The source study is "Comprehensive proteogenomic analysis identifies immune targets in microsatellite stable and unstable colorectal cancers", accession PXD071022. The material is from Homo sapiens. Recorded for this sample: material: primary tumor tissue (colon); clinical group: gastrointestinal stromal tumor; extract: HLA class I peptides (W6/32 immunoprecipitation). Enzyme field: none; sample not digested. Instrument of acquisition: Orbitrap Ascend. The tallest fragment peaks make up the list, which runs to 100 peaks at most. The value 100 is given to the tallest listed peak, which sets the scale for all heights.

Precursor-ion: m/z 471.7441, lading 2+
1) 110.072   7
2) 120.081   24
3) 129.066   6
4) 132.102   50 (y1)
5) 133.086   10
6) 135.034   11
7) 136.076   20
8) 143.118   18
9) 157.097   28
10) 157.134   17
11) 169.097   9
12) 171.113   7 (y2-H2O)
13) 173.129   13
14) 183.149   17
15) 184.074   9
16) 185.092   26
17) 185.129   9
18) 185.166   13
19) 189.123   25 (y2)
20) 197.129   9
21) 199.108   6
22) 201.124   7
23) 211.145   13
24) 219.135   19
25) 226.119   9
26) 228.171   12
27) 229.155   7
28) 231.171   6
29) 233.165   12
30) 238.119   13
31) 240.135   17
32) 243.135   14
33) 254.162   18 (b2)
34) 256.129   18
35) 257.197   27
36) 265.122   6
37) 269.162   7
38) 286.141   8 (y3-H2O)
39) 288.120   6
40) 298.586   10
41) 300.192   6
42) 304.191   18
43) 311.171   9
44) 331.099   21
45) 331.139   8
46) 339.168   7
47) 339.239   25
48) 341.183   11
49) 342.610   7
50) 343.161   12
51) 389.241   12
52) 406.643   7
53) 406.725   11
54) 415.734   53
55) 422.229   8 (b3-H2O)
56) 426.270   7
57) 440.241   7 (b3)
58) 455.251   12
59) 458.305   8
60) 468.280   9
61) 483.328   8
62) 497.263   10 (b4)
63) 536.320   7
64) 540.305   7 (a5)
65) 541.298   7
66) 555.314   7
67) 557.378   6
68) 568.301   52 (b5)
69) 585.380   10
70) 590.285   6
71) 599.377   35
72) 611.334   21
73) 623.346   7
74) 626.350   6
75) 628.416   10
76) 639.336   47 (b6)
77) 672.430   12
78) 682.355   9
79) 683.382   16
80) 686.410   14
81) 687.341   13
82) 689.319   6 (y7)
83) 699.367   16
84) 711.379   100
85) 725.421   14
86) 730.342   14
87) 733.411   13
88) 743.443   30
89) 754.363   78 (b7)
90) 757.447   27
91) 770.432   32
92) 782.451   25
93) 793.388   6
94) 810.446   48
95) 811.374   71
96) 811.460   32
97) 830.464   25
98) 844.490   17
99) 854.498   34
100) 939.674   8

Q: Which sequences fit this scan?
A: RPWGAADGL
Confidence: 0.99

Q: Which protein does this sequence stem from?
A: Sortilin (SORT1, Q99523), residues 3 to 11.

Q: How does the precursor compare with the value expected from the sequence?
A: m/z (calc) = 471.7432; error = +1.8 ppm.

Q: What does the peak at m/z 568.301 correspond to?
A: m/z 568.301 is assigned as b5, that is, the first 5 residues (RPWGA), charge 1+.

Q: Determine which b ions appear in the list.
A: b2, b3, b4, b5, b6 and b7.